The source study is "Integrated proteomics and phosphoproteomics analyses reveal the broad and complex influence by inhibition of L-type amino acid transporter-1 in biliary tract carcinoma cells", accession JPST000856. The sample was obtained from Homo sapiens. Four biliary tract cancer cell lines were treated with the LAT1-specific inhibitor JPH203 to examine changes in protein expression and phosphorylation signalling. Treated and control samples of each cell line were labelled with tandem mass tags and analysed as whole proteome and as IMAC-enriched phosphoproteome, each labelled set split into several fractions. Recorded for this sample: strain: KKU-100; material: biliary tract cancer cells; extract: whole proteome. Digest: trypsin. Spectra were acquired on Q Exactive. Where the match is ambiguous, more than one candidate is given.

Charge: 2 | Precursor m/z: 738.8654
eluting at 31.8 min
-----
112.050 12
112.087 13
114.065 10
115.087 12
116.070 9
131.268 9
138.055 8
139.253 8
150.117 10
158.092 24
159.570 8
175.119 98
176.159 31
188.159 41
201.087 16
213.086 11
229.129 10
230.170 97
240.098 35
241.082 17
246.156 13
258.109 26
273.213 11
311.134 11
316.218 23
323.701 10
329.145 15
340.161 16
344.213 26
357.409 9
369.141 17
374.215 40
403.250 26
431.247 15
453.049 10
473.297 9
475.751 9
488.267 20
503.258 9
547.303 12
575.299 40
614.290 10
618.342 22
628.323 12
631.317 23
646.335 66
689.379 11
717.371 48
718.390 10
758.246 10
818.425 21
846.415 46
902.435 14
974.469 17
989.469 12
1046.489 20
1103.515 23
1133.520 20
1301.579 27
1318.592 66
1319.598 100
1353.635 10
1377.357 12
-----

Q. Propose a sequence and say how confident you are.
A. (tmt)-NSGSAAEQEQAR
Probability correct: 99%

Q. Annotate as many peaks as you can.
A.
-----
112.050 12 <?>
112.087 13 <Imm-R-17>
114.065 10 <?>
115.087 12 <?>
116.070 9 <?>
131.268 9 <?>
138.055 8 <?>
139.253 8 <?>
150.117 10 <?>
158.092 24 <y1-17>
159.570 8 <?>
175.119 98 <y1>
176.159 31 <?>
188.159 41 <?>
201.087 16 <int(AE)>
213.086 11 <?>
229.129 10 <y2-17>
230.170 97 <whole tag>
240.098 35 <int(EQ-18)>
241.082 17 <?>
246.156 13 <y2>
258.109 26 <int(EQ)>
273.213 11 <?>
311.134 11 <int(AEQ-18)>
316.218 23 <a1>
323.701 10 <?>
329.145 15 <int(AEQ)>
340.161 16 <?>
344.213 26 <b1>
357.409 9 <?>
369.141 17 <?>
374.215 40 <y3>
403.250 26 <a2>
431.247 15 <b2>
453.049 10 <?>
473.297 9 <?>
475.751 9 <?>
488.267 20 <b3>
503.258 9 <y4>
547.303 12 <a4>
575.299 40 <b4>
614.290 10 <y5-17>
618.342 22 <a5>
628.323 12 <b5-18>
631.317 23 <y5>
646.335 66 <b5>
689.379 11 <a6>
717.371 48 <b6>
718.390 10 <?>
758.246 10 <?>
818.425 21 <a7>
846.415 46 <b7>
902.435 14 <y8>
974.469 17 <b8>
989.469 12 <y9>
1046.489 20 <y10>
1103.515 23 <b9>
1133.520 20 <y11>
1301.579 27 <?>
1318.592 66 <?>
1319.598 100 <?>
1353.635 10 <?>
1377.357 12 <?>
-----

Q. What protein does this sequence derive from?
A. Metal transporter CNNM1 (CNNM1, Q9NRU3), residues 259 to 270.

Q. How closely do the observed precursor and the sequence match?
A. Theoretical m/z = 738.8656, thus error = -0.3 ppm.

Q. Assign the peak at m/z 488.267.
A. You are looking at b3 at m/z 488.267, which corresponds to the first 3 residues (NSG), charge 1+.

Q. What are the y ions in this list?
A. y1, y2, y3, y4, y5, y8, y9, y10 and y11.